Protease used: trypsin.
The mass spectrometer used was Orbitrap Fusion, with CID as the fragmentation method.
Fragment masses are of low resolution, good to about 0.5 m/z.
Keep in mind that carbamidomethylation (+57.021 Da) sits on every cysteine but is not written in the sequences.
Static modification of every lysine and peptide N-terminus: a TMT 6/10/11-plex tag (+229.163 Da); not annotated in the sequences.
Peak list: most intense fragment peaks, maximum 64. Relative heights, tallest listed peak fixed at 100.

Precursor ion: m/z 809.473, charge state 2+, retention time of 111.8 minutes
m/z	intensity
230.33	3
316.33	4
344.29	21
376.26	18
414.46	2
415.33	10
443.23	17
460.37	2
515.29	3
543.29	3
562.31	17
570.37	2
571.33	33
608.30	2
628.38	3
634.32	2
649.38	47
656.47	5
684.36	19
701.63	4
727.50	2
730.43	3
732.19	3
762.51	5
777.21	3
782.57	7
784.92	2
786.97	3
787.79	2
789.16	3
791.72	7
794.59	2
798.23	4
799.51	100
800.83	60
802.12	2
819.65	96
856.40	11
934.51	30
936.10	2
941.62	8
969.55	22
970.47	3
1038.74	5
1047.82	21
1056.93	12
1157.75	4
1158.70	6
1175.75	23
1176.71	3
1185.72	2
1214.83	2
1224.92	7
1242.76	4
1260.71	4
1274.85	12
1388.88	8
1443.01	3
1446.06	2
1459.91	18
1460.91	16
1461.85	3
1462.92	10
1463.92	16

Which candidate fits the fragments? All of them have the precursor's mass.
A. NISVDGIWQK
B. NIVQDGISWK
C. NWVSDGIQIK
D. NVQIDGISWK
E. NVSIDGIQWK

The peptide is NVQIDGISWK (D). Series b and y, matched ions: 4 for A, 14 for B, 6 for C, 18 for D and 8 for E.

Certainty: 99%
What each peak is: 316.33 = a1; 344.29 = b1; 376.26 = y1; 415.33 = a2; 443.23 = b2; 543.29 = a3; 562.31 = y2; 571.33 = b3; 649.38 = y3; 656.47 = a4; 684.36 = b4; 762.51 = y4; 782.57 = b5-NH3; 799.51 = b5; 800.83 = precursor-H2O++; 819.65 = y5; 856.40 = b6; 934.51 = y6; 941.62 = a7; 969.55 = b7; 970.47 = b7 13C; 1038.74 = b8-H2O; 1047.82 = y7; 1157.75 = y8-H2O; 1158.70 = y8-NH3; 1175.75 = y8; 1176.71 = y8 13C; 1242.76 = b9; 1274.85 = y9